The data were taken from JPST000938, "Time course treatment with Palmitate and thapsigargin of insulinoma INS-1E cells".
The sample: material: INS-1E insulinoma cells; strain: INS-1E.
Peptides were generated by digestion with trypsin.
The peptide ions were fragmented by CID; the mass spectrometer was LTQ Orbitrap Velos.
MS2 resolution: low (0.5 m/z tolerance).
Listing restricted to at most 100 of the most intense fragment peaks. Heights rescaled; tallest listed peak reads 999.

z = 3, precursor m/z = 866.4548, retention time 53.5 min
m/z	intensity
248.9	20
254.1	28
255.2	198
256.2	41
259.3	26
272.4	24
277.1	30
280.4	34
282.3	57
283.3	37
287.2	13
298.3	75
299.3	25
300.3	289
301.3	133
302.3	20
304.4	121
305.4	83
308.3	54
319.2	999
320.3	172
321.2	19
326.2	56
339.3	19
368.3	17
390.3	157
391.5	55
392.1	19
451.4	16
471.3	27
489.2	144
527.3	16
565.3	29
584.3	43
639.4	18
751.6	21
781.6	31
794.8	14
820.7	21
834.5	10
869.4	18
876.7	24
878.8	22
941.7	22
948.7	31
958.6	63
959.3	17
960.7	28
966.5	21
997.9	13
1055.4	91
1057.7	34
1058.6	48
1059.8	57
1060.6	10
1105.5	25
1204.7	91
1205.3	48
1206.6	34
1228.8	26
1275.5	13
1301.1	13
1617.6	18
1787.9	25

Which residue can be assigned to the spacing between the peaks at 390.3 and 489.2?
Peak-to-peak difference 98.9; matches valine (V), residue mass 99.1.

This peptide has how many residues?
Residue count: 19.

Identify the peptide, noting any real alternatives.
[+42.0106]-M[+15.9949]EAVLNELVSVEDLK[+304.2054]NFER (99%)

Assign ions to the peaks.
304.4 -> y2, 319.2 -> b2, 390.3 -> b3, 391.5 -> b3 M+1, 471.3 -> b4-H2O, 489.2 -> b4, 565.3 -> y4, 584.3 -> b5-H2O, 820.7 -> y11^2+, 941.7 -> y13^2+, 958.6 -> b8, 1055.4 -> y15^2+, 1057.7 -> b9, 1204.7 -> y18^2+

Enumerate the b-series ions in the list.
b2, b3, b4, b8 and b9.

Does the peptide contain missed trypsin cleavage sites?
1 altogether: after K15.